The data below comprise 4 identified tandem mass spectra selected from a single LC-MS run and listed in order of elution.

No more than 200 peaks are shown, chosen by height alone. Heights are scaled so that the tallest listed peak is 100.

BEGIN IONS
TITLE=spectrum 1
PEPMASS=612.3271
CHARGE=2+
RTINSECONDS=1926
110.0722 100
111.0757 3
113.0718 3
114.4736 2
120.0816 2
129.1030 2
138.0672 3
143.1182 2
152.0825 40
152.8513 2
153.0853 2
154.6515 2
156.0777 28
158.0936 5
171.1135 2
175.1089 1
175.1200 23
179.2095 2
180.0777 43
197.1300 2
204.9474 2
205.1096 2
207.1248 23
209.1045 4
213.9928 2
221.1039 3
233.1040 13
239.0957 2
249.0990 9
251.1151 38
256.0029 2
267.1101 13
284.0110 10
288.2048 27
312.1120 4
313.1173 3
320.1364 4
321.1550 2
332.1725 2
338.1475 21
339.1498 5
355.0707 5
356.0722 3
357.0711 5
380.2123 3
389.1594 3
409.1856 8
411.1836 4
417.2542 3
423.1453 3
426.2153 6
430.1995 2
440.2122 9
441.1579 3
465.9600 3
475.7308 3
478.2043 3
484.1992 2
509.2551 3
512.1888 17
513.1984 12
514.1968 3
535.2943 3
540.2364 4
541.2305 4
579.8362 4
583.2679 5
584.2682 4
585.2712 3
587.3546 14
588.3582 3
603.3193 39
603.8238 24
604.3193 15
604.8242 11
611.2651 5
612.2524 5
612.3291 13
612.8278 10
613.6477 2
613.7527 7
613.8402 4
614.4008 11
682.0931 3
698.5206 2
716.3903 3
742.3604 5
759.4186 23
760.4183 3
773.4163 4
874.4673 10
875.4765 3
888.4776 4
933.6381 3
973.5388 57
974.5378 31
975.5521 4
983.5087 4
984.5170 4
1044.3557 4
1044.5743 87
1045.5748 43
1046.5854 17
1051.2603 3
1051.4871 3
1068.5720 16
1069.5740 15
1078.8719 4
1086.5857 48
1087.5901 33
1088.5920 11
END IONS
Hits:
1) (ac)-HAVTGEAVELR [secure, 99%]
Molecular formula: C52H86N16O18 | Precursor mass error: +7.4 ppm | Cleavages seen: 7 of 10 | From protein: Prostamide/prostaglandin F synthase (PRXL2B, Q8TBF2)
Assignments:
H immonium 110.0722
H immonium isotope 111.0757
internal-AV-CO 143.1182
a1+ 152.0825
a1+ isotope 153.0853
y1-NH3+ 158.0936
internal-AV 171.1135
y1+ 175.1200
b1+ 180.0777
b2-H2O+ 233.1040
b2+ 251.1151
y2+ 288.2048
b3-H2O+ 332.1725
y5+ 587.3546
y5+ isotope 588.3582
parent-H2O++ 603.3193
parent-H2O++ isotope 603.8238
parent++ 612.3291
parent++ isotope 612.8278
y7+ 773.4163
y8+ 874.4673
y8+ isotope 875.4765
y9+ 973.5388
y9+ isotope 974.5378
y10+ 1044.5743
y10+ isotope 1045.5748
y10+ 2nd isotope 1046.5854

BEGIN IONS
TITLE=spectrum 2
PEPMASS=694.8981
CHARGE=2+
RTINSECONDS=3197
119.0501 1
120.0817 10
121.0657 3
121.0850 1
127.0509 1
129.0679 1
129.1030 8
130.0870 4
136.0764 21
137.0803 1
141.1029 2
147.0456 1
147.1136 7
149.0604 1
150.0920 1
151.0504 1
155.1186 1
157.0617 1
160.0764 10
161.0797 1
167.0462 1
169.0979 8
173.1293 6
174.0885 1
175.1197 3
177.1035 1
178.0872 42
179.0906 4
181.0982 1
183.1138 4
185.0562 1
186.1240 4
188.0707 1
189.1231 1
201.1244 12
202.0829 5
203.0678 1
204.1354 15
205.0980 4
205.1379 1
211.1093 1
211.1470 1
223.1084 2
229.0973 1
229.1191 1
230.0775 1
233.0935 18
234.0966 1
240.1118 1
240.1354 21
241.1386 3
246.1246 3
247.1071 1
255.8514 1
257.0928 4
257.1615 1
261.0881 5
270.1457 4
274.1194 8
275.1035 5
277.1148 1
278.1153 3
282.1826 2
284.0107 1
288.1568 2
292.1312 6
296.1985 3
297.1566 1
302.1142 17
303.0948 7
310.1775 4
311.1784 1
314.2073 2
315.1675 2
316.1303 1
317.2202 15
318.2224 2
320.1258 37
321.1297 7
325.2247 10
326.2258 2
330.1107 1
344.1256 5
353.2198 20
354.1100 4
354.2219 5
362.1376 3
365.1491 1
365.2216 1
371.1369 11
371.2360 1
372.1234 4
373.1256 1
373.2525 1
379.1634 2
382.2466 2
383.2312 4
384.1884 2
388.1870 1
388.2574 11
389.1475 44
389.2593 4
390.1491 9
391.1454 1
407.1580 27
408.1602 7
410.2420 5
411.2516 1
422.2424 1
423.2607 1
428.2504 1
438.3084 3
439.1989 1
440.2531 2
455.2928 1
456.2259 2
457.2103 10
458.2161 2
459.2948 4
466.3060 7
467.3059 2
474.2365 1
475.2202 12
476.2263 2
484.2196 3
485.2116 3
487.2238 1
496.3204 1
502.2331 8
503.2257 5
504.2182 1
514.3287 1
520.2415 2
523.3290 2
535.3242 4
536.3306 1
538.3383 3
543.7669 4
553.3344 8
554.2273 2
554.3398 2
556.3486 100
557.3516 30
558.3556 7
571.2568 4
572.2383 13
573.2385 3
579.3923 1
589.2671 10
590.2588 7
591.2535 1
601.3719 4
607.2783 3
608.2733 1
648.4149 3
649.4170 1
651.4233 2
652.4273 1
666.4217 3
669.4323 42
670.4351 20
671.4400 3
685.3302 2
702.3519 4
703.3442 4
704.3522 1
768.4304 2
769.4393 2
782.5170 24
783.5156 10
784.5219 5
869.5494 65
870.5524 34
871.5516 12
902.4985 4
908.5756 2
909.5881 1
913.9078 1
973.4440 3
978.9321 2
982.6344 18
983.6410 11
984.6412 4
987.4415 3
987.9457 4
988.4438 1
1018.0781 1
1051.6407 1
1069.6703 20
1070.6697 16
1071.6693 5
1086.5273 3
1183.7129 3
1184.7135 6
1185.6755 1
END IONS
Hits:
1) (ac)-YNSLSILPAALGK [secure, 99%]
Molecular formula: C64H105N15O19 | Precursor mass error: +7.6 ppm | Cleavages seen: 12 of 12 | From protein: Prostamide/prostaglandin F synthase (PRXL2B, Q8TBF2)
Assignments:
y1-H2O+ 129.1030
y1-NH3+ 130.0870
Y immonium 136.0764
Y immonium isotope 137.0803
internal-PA-CO 141.1029
y1+ 147.1136
internal-PA 169.0979
internal-SL-CO 173.1293
internal-NS-CO 174.0885
a1+ 178.0872
a1+ isotope 179.0906
internal-SL-H2O 183.1138
y2-H2O+ 186.1240
internal-SL 201.1244
internal-NS 202.0829
y2+ 204.1354
y2+ isotope 205.1379
internal-LP 211.1470
internal-PAA 240.1354
internal-PAA isotope 241.1386
internal-SLS-H2O 270.1457
internal-LPA 282.1826
internal-SLS 288.1568
a2+ 292.1312
internal-LSI-H2O 296.1985
internal-NSL-H2O 297.1566
b2-H2O+ 302.1142
internal-LSI 314.2073
internal-NSL 315.1675
y3+ 317.2202
y3+ isotope 318.2224
b2+ 320.1258
b2+ isotope 321.1297
internal-LPAA 353.2198
internal-LPAA isotope 354.2219
a3+ 379.1634
y4+ 388.2574
b3-H2O+ 389.1475
y4+ isotope 389.2593
b3-H2O+ isotope 390.1491
b3+ 407.1580
b3+ isotope 408.1602
internal-PAALG 410.2420
y5+ 459.2948
b4-H2O+ 502.2331
b4+ 520.2415
y6+ 556.3486
y6+ isotope 557.3516
y6+ 2nd isotope 558.3556
b5-H2O+ 589.2671
b5+ 607.2783
y7+ 669.4323
y7+ isotope 670.4351
y7+ 2nd isotope 671.4400
b6-H2O+ 702.3519
y8+ 782.5170
y8+ isotope 783.5156
y8+ 2nd isotope 784.5219
y9+ 869.5494
y9+ isotope 870.5524
y9+ 2nd isotope 871.5516
y10+ 982.6344
y10+ isotope 983.6410
y10+ 2nd isotope 984.6412
y11+ 1069.6703
y11+ isotope 1070.6697
y11+ 2nd isotope 1071.6693
y12+ 1183.7129

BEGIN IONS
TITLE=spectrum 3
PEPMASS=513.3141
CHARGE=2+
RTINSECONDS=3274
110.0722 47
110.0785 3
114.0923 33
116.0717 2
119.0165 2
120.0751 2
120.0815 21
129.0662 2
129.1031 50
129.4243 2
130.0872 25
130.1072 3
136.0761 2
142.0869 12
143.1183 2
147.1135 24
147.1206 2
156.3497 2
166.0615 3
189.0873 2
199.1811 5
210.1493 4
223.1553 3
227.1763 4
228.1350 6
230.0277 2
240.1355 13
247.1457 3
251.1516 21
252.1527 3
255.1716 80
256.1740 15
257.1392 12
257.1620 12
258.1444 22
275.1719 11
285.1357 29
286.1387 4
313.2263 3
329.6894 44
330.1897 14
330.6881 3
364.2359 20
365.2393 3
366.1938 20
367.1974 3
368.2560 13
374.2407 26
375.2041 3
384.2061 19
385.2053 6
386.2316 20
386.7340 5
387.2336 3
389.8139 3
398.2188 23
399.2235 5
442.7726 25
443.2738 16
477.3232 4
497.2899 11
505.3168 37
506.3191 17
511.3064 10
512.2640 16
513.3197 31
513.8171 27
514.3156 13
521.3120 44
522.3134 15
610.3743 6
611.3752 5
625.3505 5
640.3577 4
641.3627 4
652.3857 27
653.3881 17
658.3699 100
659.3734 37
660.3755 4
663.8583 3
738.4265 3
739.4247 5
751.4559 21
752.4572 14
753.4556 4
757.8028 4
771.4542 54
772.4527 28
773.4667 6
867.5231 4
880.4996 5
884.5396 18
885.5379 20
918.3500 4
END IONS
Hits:
1) (ac)-VLLHFVQK [secure, 99%]
Molecular formula: C50H80N12O11 | Precursor mass error: +6.5 ppm | Cleavages seen: 7 of 7 | From protein: Prostamide/prostaglandin F synthase (PRXL2B, Q8TBF2)
Assignments:
H immonium 110.0722
a1+ 114.0923
F immonium 120.0815
y1-H2O+ 129.1031
y1-NH3+ 130.0872
y1-H2O+ isotope 130.1072
b1+ 142.0869
y1+ 147.1135
internal-LH-CO 223.1553
a2+ 227.1763
internal-VQ 228.1350
internal-FV 247.1457
internal-LH 251.1516
internal-LH isotope 252.1527
b2+ 255.1716
b2+ isotope 256.1740
internal-HF-CO 257.1392
y2-H2O+ 257.1620
y2-NH3+ 258.1444
y2+ 275.1719
internal-HF 285.1357
internal-HF isotope 286.1387
y5++ 329.6894
y5++ isotope 330.1897
y5++ 2nd isotope 330.6881
internal-LLH 364.2359
internal-LLH isotope 365.2393
b3+ 368.2560
y3+ 374.2407
internal-FVQ 375.2041
internal-HFV 384.2061
y6++ 386.2316
y6++ isotope 386.7340
y6++ 2nd isotope 387.2336
internal-LHF 398.2188
internal-LHF isotope 399.2235
y7++ 442.7726
y7++ isotope 443.2738
a4+ 477.3232
internal-LHFV 497.2899
b4+ 505.3168
b4+ isotope 506.3191
internal-LLHF 511.3064
internal-HFVQ 512.2640
y4+ 521.3120
y4+ isotope 522.3134
b5+ 652.3857
b5+ isotope 653.3881
y5+ 658.3699
y5+ isotope 659.3734
y5+ 2nd isotope 660.3755
b6+ 751.4559
b6+ isotope 752.4572
b6+ 2nd isotope 753.4556
y6+ 771.4542
y6+ isotope 772.4527
y7+ 884.5396
y7+ isotope 885.5379

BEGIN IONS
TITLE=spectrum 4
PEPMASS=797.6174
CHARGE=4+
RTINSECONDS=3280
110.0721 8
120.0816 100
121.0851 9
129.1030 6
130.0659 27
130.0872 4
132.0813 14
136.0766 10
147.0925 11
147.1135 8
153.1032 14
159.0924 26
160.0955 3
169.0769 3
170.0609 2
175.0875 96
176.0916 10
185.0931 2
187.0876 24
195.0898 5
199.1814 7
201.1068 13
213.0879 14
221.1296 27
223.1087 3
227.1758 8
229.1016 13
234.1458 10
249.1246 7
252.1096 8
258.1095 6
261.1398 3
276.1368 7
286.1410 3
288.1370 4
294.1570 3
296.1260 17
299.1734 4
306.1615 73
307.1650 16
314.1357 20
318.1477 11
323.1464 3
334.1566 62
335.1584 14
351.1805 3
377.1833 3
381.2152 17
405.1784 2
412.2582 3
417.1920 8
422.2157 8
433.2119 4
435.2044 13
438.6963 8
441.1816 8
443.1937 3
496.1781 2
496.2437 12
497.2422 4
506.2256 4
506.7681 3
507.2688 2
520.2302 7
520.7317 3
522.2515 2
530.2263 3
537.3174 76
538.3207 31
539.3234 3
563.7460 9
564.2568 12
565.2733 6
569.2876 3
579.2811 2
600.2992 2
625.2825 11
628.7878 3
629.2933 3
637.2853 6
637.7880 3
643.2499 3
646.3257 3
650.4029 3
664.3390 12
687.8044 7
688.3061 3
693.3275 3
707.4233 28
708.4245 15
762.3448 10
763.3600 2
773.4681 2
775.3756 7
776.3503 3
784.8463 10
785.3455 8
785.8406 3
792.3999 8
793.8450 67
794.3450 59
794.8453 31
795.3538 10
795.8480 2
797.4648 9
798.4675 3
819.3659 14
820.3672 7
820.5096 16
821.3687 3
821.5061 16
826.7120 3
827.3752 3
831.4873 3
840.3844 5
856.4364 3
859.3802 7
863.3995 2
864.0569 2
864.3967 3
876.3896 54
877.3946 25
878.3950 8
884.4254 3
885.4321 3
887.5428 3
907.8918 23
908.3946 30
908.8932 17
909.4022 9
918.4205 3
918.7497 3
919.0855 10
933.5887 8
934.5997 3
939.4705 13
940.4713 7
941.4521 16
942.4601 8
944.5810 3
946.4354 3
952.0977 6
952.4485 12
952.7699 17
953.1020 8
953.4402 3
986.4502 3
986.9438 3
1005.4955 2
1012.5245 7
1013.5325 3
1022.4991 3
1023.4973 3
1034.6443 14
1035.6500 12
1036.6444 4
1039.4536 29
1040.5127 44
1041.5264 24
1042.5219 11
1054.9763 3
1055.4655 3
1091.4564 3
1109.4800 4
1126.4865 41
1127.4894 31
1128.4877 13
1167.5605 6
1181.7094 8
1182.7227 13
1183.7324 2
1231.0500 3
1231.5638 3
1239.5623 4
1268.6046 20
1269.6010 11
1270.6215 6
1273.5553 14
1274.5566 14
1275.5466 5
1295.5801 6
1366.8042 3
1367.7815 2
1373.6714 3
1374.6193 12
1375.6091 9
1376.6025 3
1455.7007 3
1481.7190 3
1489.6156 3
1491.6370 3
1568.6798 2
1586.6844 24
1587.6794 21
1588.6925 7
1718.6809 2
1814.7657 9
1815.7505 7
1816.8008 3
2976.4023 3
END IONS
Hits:
1) FWTFQELAGHGVPMPDTFSYGGHEDFSK [secure, 99%]
Molecular formula: C148H199N35O43S | Precursor mass error: +7.0 ppm | Cleavages seen: 17 of 27 | From protein: N-acetylaspartylglutamate synthase A (RIMKLA, Q8IXN7)
Assignments:
H immonium 110.0721
F immonium 120.0816
F immonium isotope 121.0851
y1-H2O+ 129.1030
y1-NH3+ 130.0872
Y immonium 136.0766
y1+ 147.1135
W immonium 159.0924
W immonium isotope 160.0955
internal-PD-CO 185.0931
internal-GH 195.0898
internal-PM-CO 201.1068
internal-PD 213.0879
internal-TF-CO 221.1296
internal-PM 229.1016
y2+ 234.1458
internal-TF 249.1246
internal-GHG 252.1096
internal-QE 258.1095
internal-FQ 276.1368
internal-WT 288.1370
internal-HGV 294.1570
internal-PDT-H2O 296.1260
a2+ 306.1615
a2+ isotope 307.1650
internal-PDT 314.1357
internal-AGHG 323.1464
b2+ 334.1566
b2+ isotope 335.1584
internal-GHGV 351.1805
internal-TFQ 377.1833
y3+ 381.2152
internal-FQE 405.1784
b3-H2O+ 417.1920
b3+ 435.2044
y8++ 438.6963
internal-PMPD 441.1816
y4+ 496.2437
y4+ isotope 497.2422
internal-TFQE 506.2256
y9++ 520.2302
y9++ isotope 520.7317
y10++ 563.7460
y5+ 625.2825
y11++ 637.2853
y11++ isotope 637.7880
y12++ 687.8044
y12++ isotope 688.3061
y6+ 762.3448
y14-H2O++ 784.8463
y14-H2O++ isotope 785.3455
y14-H2O++ 2nd isotope 785.8406
y14++ 793.8450
y14++ isotope 794.3450
y14++ 2nd isotope 794.8453
y14++ 3rd isotope 795.3538
y7+ 819.3659
y7+ isotope 820.3672
y7+ 2nd isotope 821.3687
y23+++ 826.7120
y8+ 876.3896
y8+ isotope 877.3946
y8+ 2nd isotope 878.3950
y16++ 907.8918
y16++ isotope 908.3946
y16++ 2nd isotope 908.8932
y16++ 3rd isotope 909.4022
y25+++ 918.4205
y25+++ isotope 918.7497
y25+++ 2nd isotope 919.0855
y26+++ 952.0977
b8-H2O+ 1005.4955
y9+ 1039.4536
y10+ 1126.4865
y10+ isotope 1127.4894
y10+ 2nd isotope 1128.4877
y23-NH3++ 1231.0500
y23++ 1239.5623
y11+ 1273.5553
y11+ isotope 1274.5566
b12+ 1373.6714
y14-H2O+ 1568.6798
y14+ 1586.6844
y14+ isotope 1587.6794
y14+ 2nd isotope 1588.6925
y16+ 1814.7657

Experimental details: Sample source (organism): Homo sapiens. Peptides were generated by digestion with trypsin. Fragmentation: HCD.